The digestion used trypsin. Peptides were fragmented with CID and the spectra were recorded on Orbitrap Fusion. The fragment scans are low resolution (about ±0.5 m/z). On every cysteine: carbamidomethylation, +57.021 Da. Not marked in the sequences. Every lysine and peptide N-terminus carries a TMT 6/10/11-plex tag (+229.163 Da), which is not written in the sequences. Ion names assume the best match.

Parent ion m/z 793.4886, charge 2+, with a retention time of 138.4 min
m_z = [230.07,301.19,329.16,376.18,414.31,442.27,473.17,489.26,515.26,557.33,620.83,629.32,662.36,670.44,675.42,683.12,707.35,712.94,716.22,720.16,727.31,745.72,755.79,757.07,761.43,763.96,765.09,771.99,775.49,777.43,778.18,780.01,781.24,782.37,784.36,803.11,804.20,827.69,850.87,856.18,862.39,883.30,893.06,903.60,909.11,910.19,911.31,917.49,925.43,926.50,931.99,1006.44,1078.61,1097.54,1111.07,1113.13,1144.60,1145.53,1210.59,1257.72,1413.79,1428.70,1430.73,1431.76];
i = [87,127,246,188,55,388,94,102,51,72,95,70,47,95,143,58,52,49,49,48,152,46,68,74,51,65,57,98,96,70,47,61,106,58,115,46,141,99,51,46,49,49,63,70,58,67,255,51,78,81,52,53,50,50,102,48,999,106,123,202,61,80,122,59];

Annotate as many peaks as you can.
301.19: a1, 329.16: b1, 376.18: y1, 414.31: a2, 442.27: b2, 489.26: y2, 515.26: y7-18^2, 629.32: y9^2, 675.42: y3, 782.37: b6, 784.36: prec-18^2, 903.60: y5, 911.31: b7, 1097.54: b8, 1144.60: y8, 1145.53: y8 iso1, 1210.59: b9, 1257.72: y9

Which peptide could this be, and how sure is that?
VIPSGVEWIK - 99%

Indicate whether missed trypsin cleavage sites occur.
None.

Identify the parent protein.
Sulfide:quinone oxidoreductase, mitochondrial (SQOR, Q9Y6N5), residues 106 to 115.

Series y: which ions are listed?
y1, y2, y3, y5, y8 and y9.

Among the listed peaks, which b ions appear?
b1, b2, b6, b7, b8 and b9.